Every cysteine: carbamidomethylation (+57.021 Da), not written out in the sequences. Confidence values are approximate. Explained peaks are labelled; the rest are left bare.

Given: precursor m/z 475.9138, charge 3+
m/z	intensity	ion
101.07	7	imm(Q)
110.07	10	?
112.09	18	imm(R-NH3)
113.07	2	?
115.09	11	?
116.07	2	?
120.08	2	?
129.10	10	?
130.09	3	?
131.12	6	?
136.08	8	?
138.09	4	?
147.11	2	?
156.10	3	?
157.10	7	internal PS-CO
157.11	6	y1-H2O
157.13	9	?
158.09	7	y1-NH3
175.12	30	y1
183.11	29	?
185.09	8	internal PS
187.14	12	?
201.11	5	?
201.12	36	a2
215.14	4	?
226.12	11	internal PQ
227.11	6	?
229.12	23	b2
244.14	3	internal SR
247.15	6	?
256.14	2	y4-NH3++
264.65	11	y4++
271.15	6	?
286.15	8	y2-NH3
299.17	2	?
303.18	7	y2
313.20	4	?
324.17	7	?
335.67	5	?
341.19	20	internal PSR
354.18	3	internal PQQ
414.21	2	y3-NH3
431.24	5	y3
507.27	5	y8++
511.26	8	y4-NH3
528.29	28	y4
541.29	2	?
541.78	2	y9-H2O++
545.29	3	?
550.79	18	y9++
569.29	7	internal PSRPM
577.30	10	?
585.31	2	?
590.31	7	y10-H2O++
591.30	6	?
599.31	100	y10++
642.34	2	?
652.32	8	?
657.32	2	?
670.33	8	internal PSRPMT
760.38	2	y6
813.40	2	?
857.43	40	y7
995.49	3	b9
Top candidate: IDPSRPMTPQQR (prob. 99%)
PTMs: none
Calculated mass: 1424.7194 Da
Organism: Homo sapiens
Order not fixed by the main ion series: I1-D2, M7-T8

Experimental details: Sample: Homo sapiens. Conditions of this sample: health: Merkel cell carcinoma; material: extracellular vesicles (exosomes) from cell culture; strain: MCC13. The method of fragmentation was HCD.